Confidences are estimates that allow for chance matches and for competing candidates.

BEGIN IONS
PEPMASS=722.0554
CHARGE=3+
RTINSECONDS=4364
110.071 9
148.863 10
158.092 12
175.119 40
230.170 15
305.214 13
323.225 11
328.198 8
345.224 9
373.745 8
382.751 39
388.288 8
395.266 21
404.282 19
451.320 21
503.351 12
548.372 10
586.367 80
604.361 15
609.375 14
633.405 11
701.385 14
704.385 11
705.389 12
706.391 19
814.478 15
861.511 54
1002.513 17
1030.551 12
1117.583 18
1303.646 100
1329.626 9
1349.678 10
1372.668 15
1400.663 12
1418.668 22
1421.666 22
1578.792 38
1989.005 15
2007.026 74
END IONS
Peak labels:
  175.12 y(1) +R
  345.22 y(3) +GI
  586.37 y(5) +LQ
  814.48 y(7) +LD
  1030.55 y(9) +SE
  1117.58 y(10) +S
  1303.65 y(12) +GE
  1418.67 y(13) +N(+0.98)
  404.28 b(1) +(+304.21)-V
  503.35 b(2) +V
  373.75 b(4)++ +SR
  861.51 b(5) +N(+0.98)
  1578.79 b(12)
  158.09 y(1)-NH3
  328.20 y(3)-NH3
  1400.66 y(13)-H2O
  305.21 cleaved tag
Possible identities:
- (+304.21)-VVSRN(+0.98)GESSELDLQGIR, probability 99%
PTMs: a TMTpro tag on the N-terminus and deamidation on N5
Elemental formula: C84[13C]7H155N25[15N]2O33
Calculated mass: 2163.1456 Da
Error: -0.6 ppm
Intensity explained: 54%
Bond coverage: 10 of 16
Organism: Mus musculus
Observed mass: 2163.144 Da

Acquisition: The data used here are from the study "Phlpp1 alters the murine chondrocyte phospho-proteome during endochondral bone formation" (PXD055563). The sample originates from Mus musculus. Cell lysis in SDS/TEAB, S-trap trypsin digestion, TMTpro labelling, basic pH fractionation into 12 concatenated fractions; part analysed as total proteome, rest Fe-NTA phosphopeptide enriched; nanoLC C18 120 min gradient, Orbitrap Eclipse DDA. The digesting enzyme was trypsin.